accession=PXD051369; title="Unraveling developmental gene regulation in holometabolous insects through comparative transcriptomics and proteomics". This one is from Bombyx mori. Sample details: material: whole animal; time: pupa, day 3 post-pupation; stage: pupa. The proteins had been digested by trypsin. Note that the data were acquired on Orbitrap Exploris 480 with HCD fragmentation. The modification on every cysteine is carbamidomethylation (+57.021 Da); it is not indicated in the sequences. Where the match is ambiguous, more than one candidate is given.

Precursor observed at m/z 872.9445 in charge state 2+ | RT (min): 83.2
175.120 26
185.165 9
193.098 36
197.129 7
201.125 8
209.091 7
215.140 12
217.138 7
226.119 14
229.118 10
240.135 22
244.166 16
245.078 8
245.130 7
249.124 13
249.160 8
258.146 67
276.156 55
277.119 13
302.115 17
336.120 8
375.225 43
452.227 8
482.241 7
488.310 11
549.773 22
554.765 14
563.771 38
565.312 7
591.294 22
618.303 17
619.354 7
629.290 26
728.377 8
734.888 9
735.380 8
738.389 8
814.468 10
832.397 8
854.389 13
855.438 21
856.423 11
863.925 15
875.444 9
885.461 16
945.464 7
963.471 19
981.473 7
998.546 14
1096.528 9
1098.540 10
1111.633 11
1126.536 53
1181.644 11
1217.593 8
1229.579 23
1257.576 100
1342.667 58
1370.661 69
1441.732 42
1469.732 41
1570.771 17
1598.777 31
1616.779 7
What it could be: {"FEANRPFTYMIVEK": 0.99}
Chemical formula: C81H121N19O22S
Calculated mass: 1743.8654 Da
Precursor mass error: +5.2 ppm
Matched intensity: 65%
Backbone bonds with an ion: 8 of 13
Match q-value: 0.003
Neutral mass: 1743.874 Da
Residues whose order the peaks leave open: F1-E2, A3-R5, P6-T8
Identified fragments: y2 +EK = 276.156, y3 +V = 375.225, y4 +I = 488.310, y5 +M = 619.354, y12^2 = 734.888, b2 +FE = 277.119, b5 +ANR = 618.303, b8 +PFT = 963.471, b8^2 = 482.241, b9 +Y = 1126.536, b9^2 = 563.771, b10 +M = 1257.576, b10^2 = 629.290, b11 +I = 1370.661, b12 +V = 1469.732, b13 +E = 1598.777, y2-18 = 258.146, b8-18 = 945.464, b9-18^2 = 554.765, a2 = 249.124, a9 = 1098.540, a10 = 1229.579, a11 = 1342.667, a12 = 1441.732, a13 = 1570.771, internal VE-28 = 201.125, internal VE = 229.118, internal PF = 245.130